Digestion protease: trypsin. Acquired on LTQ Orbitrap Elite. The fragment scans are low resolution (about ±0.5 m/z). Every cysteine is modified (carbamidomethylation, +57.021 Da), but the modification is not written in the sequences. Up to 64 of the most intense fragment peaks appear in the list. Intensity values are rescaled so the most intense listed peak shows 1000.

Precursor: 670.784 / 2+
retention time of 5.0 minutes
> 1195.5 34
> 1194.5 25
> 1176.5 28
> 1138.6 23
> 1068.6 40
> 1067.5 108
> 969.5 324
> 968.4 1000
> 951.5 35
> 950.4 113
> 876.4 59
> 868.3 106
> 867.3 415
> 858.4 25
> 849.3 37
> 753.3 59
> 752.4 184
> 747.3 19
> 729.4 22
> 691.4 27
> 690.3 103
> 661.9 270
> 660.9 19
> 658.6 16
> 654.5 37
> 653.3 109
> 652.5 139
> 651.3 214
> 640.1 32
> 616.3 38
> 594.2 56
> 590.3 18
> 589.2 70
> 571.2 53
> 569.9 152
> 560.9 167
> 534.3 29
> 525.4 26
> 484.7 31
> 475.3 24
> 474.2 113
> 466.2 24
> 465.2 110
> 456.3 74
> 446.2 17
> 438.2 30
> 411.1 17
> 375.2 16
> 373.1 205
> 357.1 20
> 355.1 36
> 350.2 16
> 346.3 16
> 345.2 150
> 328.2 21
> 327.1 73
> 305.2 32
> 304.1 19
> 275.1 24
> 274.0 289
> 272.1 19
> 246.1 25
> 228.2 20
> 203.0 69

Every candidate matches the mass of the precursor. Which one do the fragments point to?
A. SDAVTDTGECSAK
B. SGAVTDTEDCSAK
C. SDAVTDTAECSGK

Answer: A

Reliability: 99%
Ions assigned: b2 203.0; a3 246.1; b3 274.0; y3 305.2; a4 345.2; b4-H2O 355.1; b4 373.1; b5-H2O 456.3; y4 465.2; y4 13C 466.2; b5 474.2; b5 13C 475.3; y9 2+ 484.7; y10 2+ 534.3; y11-H2O 2+ 560.9; y11 2+ 569.9; b6-H2O 571.2; b6 589.2; b6 13C 590.3; y5 594.2; y6 651.3; parent-H2O 2+ 661.9; b7 690.3; b7 13C 691.4; b8-H2O 729.4; b8 747.3; y7 752.4; y7 13C 753.3; y8-H2O 849.3; b9-H2O 858.4; y8 867.3; y8 13C 868.3; b9 876.4; y9-H2O 950.4; y9-H2O 13C 951.5; y9 968.4; y9 13C 969.5; y10 1067.5; y10 13C 1068.6; y11 1138.6; b12-H2O 1176.5; b12 1194.5